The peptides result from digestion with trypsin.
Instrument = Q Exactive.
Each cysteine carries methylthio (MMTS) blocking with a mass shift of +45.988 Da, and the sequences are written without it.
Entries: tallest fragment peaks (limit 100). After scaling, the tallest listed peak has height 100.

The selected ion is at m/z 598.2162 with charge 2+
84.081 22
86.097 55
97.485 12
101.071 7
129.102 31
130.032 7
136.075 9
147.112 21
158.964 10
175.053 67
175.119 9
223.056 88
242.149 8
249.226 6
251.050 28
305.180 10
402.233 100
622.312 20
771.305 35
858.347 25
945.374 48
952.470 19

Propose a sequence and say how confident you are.
TCSSCGYPSAK 99%

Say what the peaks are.
imm K-NH3 (84.08), y1-H2O+ (129.10), imm Y (136.08), y1+ (147.11), a2+ (223.06), b2+ (251.05), y3+ (305.18), y4+ (402.23), y6+ (622.31), y7+ (771.31), y8+ (858.35), y9+ (945.37)